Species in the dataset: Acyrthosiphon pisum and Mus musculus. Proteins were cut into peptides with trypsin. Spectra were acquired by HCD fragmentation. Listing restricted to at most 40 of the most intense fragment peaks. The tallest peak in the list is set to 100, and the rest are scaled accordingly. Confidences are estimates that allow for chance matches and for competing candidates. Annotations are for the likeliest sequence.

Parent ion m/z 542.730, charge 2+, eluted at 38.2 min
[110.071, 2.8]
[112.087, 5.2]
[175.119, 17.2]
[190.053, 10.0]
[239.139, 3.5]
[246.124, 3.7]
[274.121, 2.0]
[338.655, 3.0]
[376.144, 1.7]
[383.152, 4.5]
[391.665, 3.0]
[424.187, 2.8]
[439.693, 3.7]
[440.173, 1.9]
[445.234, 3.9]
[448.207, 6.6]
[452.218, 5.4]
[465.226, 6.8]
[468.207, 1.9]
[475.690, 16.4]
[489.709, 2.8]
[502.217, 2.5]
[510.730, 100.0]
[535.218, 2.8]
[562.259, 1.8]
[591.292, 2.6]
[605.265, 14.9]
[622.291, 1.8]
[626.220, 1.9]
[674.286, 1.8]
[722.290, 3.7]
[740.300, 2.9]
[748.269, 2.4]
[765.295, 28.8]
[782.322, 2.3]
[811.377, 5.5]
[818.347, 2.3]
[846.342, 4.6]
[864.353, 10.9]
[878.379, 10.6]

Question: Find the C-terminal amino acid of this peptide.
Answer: Arginine [R].

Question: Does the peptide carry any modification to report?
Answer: Yes, the following: acetylation on the N-terminus, oxidation on M1, carbamidomethylation on C3 and carbamidomethylation on C4.

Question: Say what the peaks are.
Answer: 112.087 [imm. R-NH3], 175.119 [y1+], 190.053 [b1+], 239.139 [b2-CH4SO+], 383.152 [y5-NH3++], 391.665 [y5++], 439.693 [y6-NH3++], 445.234 [y3-NH3+], 448.207 [y6++], 510.730 [precursor-CH4SO++], 605.265 [y4-NH3+], 622.291 [y4+], 765.295 [y5-NH3+], 782.322 [y5+], 846.342 [b6-CH4SO+], 878.379 [y6-NH3+]

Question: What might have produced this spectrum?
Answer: (+42.01)-M(+15.99)LC(+57.02)C(+57.02)MRR, very strong

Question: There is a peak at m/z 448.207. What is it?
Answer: At m/z 448.207 the ion is y6++, which denotes the last 6 residues (LCCMRR), charge 2+.

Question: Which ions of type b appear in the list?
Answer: b1.

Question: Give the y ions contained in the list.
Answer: y1, y4, y5 and y6.